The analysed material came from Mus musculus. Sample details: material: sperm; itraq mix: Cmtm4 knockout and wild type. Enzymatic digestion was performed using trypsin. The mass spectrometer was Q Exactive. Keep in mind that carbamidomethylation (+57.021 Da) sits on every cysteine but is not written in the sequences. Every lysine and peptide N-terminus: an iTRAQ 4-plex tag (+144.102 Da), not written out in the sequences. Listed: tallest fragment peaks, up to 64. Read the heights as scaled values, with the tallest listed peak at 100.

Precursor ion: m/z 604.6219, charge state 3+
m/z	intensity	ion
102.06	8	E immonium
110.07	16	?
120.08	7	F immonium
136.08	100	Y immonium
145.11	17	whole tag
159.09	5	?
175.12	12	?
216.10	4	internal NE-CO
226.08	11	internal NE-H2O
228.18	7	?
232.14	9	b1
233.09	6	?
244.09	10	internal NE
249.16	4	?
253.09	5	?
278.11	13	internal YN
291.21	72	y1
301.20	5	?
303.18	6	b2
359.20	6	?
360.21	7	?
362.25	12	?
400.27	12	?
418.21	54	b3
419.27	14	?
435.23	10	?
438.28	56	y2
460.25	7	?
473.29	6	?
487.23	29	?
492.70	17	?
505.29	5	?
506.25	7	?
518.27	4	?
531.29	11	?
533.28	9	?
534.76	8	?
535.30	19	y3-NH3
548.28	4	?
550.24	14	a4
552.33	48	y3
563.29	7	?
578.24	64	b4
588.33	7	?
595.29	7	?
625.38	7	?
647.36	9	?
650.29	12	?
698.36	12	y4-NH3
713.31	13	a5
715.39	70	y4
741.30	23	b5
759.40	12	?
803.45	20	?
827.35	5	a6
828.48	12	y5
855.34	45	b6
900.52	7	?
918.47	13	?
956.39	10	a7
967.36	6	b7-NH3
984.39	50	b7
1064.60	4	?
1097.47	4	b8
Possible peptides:
#1 SADCYNEIYNFK | 99%
Mass error: -0.1 ppm | Bonds covered: 11 of 11 | Residues the ladder does not order: none